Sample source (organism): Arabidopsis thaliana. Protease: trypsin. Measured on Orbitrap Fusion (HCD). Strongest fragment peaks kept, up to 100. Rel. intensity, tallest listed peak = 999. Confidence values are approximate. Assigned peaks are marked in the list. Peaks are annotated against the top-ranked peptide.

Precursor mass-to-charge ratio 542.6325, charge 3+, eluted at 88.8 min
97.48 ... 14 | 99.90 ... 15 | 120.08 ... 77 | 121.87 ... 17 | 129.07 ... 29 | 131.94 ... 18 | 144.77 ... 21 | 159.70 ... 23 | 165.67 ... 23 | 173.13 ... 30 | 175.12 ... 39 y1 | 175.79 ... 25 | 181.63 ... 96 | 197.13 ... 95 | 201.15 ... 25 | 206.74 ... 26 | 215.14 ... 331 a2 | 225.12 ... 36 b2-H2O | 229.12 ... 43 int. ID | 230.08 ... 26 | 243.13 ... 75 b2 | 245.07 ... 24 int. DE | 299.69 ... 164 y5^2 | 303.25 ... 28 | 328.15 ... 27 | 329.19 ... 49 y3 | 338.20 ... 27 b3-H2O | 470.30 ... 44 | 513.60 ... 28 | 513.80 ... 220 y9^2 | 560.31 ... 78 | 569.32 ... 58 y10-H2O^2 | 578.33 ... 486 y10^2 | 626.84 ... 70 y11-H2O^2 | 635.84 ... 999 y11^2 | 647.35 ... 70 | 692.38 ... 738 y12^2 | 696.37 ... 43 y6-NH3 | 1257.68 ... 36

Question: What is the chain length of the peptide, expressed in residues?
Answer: A total of 14 residues.

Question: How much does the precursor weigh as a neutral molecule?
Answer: 1624.876 Da, from (m/z − 1.00728) × 3.

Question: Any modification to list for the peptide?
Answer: No, nothing to report.

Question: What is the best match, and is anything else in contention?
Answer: EIIDESLIDRIPGR
Confidence: very strong

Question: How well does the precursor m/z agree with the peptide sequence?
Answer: -1.7 ppm, based on a calculated m/z of 542.6334.

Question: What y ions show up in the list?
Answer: y1, y3, y5, y9, y10, y11 and y12.

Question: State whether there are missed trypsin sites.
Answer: The chain stayed uncut after R10, which makes 1.